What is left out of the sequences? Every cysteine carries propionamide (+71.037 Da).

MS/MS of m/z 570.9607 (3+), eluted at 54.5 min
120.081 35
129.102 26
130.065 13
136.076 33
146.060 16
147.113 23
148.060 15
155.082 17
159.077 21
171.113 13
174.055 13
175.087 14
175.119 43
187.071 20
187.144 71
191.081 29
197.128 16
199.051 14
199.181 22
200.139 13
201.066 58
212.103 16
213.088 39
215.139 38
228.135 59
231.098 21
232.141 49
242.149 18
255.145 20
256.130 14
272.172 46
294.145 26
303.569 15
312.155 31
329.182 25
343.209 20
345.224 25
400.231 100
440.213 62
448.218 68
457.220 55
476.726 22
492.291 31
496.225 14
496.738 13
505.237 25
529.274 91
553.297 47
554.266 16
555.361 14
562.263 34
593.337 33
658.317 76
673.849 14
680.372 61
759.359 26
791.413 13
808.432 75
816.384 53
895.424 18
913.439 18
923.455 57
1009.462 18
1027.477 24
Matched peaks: {"int(GP)": 155.082, "int(GT)": 159.077, "int(LG)": 171.113, "y1": 175.119, "int(EG)": 187.071, "int(VQ-CO)": 200.139, "int(GGP)": 212.103, "b2-H2O": 213.088, "int(VQ)": 228.135, "b2": 231.098, "int(QL)": 242.149, "y2-NH3": 255.145, "int(PGT)": 256.130, "y2": 272.172, "b3-H2O": 312.155, "int(TVQ)": 329.182, "y3": 343.209, "y4": 400.231, "b4-H2O": 440.213, "y9-H2O 2+": 448.218, "y9 2+": 457.220, "y10-H2O 2+": 476.726, "y11-H2O 2+": 505.237, "y5": 529.274, "b5-H2O": 553.297, "y6": 658.317, "y7": 759.359, "y16 2+": 791.413, "y8": 816.384, "y9-H2O": 895.424, "y9": 913.439, "y11-H2O": 1009.462, "y11": 1027.477}
Top hit: ETVQLLGGPGTEEGAPR
Match confidence: confident
Not ruled out: none
Chemical formula: C72H119N21O27 | Precursor error: +1.1 ppm | Intensity explained: 56% | Cleavages seen: 12 of 16 | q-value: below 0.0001 | Taxon: Bos taurus

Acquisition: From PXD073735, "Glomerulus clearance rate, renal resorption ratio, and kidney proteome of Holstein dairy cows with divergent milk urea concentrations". Sample: Bos taurus. The sample: strain: German Holstein; material: kidney cortex and medulla; medium: total mixed ration, 15% crude protein. Proteins were proteolysed with trypsin. The experiment used Q Exactive HF as its mass spectrometer.